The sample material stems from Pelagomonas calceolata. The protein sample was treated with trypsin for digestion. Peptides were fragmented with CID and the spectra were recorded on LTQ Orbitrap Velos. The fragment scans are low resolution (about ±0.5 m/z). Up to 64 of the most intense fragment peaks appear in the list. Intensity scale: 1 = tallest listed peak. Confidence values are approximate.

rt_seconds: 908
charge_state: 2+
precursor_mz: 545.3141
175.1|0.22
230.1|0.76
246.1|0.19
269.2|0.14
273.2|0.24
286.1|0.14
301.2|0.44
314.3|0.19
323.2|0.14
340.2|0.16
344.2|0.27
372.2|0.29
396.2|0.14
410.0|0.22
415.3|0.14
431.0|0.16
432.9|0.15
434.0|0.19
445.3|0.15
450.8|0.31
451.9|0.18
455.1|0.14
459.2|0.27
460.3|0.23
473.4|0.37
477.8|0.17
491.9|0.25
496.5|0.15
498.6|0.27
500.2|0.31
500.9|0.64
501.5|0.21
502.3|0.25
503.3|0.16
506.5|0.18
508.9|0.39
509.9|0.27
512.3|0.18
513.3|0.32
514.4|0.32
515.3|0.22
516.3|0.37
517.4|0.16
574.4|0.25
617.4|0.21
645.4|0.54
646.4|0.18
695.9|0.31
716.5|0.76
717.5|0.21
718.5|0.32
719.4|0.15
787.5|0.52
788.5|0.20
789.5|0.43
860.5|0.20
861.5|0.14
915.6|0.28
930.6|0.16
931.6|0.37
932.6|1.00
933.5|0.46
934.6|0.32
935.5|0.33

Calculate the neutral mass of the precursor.
The expression (m/z − 1.00728) × 2 evaluates to 1088.614 Da.

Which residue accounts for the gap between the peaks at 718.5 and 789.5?
The spacing of 71.0 matches alanine (A), whose residue mass is 71.0.

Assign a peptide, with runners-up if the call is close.
* [TMT6plex]-AATTAAAQR (high)

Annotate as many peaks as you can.
175.1 = y1, 445.3 = y4, 516.3 = y5, 617.4 = y6, 718.5 = y7, 789.5 = y8, 301.2 = b1, 372.2 = b2, 473.4 = b3, 574.4 = b4, 645.4 = b5, 716.5 = b6, 787.5 = b7, 915.6 = b8, 273.2 = a1, 344.2 = a2, 517.4 = y5 isotope, 646.4 = b5 isotope, 717.5 = b6 isotope, 719.4 = y7 isotope, 788.5 = b7 isotope

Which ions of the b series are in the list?
b1, b2, b3, b4, b5, b6, b7 and b8.